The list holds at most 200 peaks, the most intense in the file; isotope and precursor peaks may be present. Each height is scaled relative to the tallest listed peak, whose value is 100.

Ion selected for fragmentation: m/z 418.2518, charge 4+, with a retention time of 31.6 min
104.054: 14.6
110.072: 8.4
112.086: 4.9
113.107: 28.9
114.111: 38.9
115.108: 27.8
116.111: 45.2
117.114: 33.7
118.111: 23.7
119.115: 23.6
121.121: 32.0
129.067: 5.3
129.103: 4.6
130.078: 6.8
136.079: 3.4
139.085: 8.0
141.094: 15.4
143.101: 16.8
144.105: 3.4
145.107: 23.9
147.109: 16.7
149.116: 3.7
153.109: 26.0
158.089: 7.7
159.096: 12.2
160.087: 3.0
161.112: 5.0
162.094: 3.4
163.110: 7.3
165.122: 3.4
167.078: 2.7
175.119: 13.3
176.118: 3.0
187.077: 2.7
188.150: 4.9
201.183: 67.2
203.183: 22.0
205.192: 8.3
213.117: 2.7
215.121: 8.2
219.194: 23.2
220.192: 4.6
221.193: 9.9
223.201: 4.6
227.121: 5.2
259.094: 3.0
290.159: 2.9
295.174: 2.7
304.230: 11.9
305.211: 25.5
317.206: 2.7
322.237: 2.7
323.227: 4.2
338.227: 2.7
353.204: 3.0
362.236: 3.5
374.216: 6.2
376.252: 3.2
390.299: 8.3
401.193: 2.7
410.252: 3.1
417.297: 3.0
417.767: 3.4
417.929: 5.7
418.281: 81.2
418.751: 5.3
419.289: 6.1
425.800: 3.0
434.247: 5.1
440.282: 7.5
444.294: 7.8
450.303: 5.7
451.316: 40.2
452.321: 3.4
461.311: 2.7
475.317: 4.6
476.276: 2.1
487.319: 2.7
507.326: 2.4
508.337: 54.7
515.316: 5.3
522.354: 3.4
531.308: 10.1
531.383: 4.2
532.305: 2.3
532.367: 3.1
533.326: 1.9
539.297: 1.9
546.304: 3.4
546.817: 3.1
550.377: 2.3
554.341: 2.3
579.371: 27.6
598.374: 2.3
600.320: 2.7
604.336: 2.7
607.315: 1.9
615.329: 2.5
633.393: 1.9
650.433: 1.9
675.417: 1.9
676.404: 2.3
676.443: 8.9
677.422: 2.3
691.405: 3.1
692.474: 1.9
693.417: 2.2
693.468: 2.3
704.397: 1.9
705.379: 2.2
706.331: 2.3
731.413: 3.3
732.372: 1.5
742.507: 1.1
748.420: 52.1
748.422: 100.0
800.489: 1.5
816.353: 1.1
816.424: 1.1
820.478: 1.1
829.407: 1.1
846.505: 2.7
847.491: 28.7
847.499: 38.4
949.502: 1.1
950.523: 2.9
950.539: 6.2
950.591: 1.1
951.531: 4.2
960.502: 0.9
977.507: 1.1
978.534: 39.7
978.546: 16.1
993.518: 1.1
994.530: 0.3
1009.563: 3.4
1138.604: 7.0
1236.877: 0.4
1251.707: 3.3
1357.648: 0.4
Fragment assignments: {"451.316": "y1", "508.337": "y2", "579.371": "y3", "461.311": "b1", "633.393": "b3", "317.206": "b3(2+)", "748.422": "b4", "847.491": "b5", "978.534": "b6", "546.304": "b7(2+)", "515.316": "b2-17", "950.539": "a6", "104.054": "immonium M", "112.086": "immonium R-17", "305.211": "whole tag", "113.107": "reporter ion", "114.111": "reporter ion", "115.108": "reporter ion", "116.111": "reporter ion", "117.114": "reporter ion", "118.111": "reporter ion", "119.115": "reporter ion", "121.121": "reporter ion", "452.321": "y1 iso1"}
Possible identities:
* (+304.21)-RATDVMIAGK(+304.21) (confidence 0.99)
Modified residues: an iTRAQ 8-plex tag on the N-terminus and an iTRAQ 8-plex tag on K10; Chemical formula: C58[13C]14H128N20[15N]2O20S; Theoretical neutral mass: 1668.9806 Da; Mass error: -1.5 ppm; Matched intensity: 43%; Cleavages seen: 8 of 9; Source protein: Adenosylhomocysteinase (AHCY, P23526); Order not fixed by the main ion series: A2-T3

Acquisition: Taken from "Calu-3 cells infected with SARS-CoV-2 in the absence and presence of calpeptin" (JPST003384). Sample origin: Homo sapiens. Sample details: strain: Calu-3; material: cells. The protease used was trypsin. The instrument in this experiment was TripleTOF 5600.